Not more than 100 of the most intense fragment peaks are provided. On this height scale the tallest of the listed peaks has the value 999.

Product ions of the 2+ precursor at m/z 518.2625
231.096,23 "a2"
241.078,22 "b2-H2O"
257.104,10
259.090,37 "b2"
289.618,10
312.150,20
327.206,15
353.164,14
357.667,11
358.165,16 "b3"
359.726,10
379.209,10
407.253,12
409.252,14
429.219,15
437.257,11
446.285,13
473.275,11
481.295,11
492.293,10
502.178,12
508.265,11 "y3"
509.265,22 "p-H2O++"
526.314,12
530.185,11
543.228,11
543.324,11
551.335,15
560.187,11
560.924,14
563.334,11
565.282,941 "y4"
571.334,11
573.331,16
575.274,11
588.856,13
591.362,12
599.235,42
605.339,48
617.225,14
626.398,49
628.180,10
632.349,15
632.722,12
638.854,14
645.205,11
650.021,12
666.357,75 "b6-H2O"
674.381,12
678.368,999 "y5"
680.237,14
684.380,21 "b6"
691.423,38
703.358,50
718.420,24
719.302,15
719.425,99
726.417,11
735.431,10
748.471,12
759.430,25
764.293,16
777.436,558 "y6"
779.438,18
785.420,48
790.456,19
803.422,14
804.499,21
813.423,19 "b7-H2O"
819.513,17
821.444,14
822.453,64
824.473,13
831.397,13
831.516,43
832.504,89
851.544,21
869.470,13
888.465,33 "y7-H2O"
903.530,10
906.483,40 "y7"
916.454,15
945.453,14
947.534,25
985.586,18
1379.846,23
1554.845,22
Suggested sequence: EEVIGRFW - 99%
Formula: C49H70N12O13
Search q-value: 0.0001
Protein match: RAS guanyl-releasing protein 4 (RASGRP4, Q8TDF6)
Order taken from the database: F7-W8

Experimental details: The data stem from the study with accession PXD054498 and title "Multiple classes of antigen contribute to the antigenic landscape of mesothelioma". In terms of species, the sample is from Homo sapiens. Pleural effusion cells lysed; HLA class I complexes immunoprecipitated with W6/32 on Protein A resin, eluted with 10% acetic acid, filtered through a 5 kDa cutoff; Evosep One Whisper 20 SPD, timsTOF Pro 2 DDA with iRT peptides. Sample conditions: material: pleural effusion cells; clinical group: epithelioid malignant pleural mesothelioma; extract: HLA class I peptides (W6/32 immunoprecipitation). Proteolytic digestion was not part of the sample preparation. Tandem mass spectra were obtained on Bruker Daltonics timsTOF series.